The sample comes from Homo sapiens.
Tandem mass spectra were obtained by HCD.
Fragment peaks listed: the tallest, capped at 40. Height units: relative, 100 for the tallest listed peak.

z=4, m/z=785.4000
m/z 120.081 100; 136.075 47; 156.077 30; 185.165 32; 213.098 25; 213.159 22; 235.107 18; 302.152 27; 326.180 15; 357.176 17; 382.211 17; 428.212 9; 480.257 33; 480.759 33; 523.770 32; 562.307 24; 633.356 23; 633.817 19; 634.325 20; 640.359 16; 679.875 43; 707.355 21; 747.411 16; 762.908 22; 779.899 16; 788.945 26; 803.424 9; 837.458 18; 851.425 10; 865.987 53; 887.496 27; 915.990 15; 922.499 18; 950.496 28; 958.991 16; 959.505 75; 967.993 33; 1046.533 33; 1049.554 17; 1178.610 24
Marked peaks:
mz,ion
156.077,y1
213.098,y2
326.180,y3
562.307,y5
959.505,y9
480.257,y9++
1046.533,y10
523.770,y10++
633.817,y12++
707.355,y13++
213.159,b2
640.359,b7
803.424,b8
950.496,b9
1049.554,b10
1178.610,b11
185.165,a2
922.499,a9
235.107,internal-AY
357.176,internal-VGAE
634.325,internal-PSNVHV
120.081,immonium F
136.075,immonium Y
480.759,y9++ M+1
Sequence: IVGAEVAYFVEFLQSAFGYSPSNVHVIGH selected as M+1 - 0.90
Elemental formula: C148H213N35O41; Intensity explained: 66%; Organism: Homo sapiens; Measured neutral mass: 3137.571 Da (M+1 peak)